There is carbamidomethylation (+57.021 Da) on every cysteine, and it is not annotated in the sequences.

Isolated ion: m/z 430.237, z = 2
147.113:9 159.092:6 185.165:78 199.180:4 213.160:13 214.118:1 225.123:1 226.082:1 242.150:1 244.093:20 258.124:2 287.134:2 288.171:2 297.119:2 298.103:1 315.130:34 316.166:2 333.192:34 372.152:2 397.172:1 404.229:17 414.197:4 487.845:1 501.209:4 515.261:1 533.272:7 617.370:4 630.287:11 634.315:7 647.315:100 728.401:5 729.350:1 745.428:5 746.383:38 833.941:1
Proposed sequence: LVNEAWK
Probability: 0.99
Competing matches: none in contention
PTMs: none
Molecular formula: C40H62N10O11
Monoisotopic mass: 858.4600 Da
Bonds covered: 6 of 6
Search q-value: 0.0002
Protein: Transcription factor A, mitochondrial (Tfam, P40630)
Residues: 183-189
Precursor neutral mass: 858.459 Da
Annotated peaks: 147.113 is y1, 159.092 is Imm-W, 185.165 is a2, 213.160 is b2, 214.118 is VN internal, 226.082 is NE-18 internal, 244.093 is NE internal, 258.124 is AW internal, 297.119 is NEA-18 internal, 315.130 is NEA internal, 316.166 is y2-17, 333.192 is y2, 404.229 is y3, 414.197 is VNEA internal, 501.209 is NEAW internal, 515.261 is y4-18, 533.272 is y4, 630.287 is y5-17, 647.315 is y5, 729.350 is y6-17, 746.383 is y6

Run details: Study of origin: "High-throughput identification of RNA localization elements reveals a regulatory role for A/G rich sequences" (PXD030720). The sample was sourced from Mus musculus. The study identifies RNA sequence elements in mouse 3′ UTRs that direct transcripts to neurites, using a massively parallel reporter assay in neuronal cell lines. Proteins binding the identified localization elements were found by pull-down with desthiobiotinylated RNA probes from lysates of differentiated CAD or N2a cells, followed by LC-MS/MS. Sample details: material: RNA pull-down eluate from differentiated neuronal cell lysate; extract: desthiobiotinylated RNA affinity purification. The protease here was trypsin. Tandem mass spectra were obtained on Q Exactive HF. Fragment peaks have been charge-reduced to 1+ wherever their charge could be determined.